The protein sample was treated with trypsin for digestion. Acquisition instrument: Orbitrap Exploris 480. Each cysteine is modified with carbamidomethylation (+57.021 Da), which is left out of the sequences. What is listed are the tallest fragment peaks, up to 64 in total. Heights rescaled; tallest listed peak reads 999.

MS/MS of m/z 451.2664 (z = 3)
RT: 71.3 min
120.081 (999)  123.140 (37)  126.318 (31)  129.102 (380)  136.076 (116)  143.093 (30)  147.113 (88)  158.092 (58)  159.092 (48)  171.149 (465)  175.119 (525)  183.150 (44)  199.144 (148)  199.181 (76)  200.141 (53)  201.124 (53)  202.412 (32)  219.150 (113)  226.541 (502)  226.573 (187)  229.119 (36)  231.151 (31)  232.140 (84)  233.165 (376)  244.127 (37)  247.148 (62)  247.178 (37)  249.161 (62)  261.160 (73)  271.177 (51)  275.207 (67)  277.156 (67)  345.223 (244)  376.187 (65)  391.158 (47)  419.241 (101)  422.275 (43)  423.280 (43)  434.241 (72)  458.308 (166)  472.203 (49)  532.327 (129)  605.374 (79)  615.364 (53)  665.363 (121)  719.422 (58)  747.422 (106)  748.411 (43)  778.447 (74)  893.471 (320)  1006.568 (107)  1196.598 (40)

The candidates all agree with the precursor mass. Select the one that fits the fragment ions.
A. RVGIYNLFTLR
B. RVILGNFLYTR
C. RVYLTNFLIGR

Answer: C, RVYLTNFLIGR. Ion types: b and y; matched: 1 for A, 1 for B and 9 for C.

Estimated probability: 0.99
Fragment annotation: [(120.08, "b2-NH3++"), (136.08, "imm. Y"), (158.09, "y1-NH3"), (175.12, "y1"), (232.14, "y2"), (345.22, "y3"), (419.24, "b3"), (458.31, "y4"), (532.33, "b4"), (605.37, "y5"), (615.36, "b5-H2O"), (719.42, "y6"), (747.42, "b6")]